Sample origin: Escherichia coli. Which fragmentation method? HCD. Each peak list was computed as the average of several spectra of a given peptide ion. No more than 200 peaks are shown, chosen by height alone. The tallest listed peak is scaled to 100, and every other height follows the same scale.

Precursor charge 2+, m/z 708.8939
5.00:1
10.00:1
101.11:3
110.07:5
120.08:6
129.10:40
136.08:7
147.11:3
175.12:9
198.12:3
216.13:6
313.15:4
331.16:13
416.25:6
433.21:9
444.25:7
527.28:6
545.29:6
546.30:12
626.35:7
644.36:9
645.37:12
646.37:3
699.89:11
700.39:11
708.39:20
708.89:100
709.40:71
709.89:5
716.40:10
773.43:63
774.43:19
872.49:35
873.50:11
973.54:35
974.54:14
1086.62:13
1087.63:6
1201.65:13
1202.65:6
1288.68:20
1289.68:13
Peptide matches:
- KSDLTVGAVLSGNR - confident
Modifications: none | Formula: C59H105N19O21 | Backbone bonds with an ion: 11 of 13 | From protein: Aconitate hydratase A (acnA, P25516) | Protein's organism: Escherichia coli | Stretches of unproven order: S11-N13
Assignments: [(708.89, "precursor 2+"), (709.40, "precursor 2+ 13C"), (773.43, "y8"), (973.54, "y10"), (872.49, "y9"), (1288.68, "y13"), (774.43, "y8 13C"), (974.54, "y10 13C"), (1086.62, "y11"), (1201.65, "y12"), (1289.68, "y13 13C"), (331.16, "b3"), (645.37, "y6"), (546.30, "y5"), (873.50, "y9 13C"), (700.39, "precursor-NH3 2+"), (699.89, "precursor-H2O 2+"), (716.40, "y7"), (175.12, "y1"), (644.36, "b6"), (433.21, "y4"), (444.25, "b4"), (626.35, "b6-H2O"), (216.13, "b2"), (527.28, "b5-H2O"), (1202.65, "y12 13C"), (545.29, "b5"), (416.25, "a4"), (1087.63, "y11 13C"), (709.89, "precursor 2+ 13C2"), (313.15, "b3-H2O"), (198.12, "b2-H2O"), (101.11, "a1"), (646.37, "y6 13C")]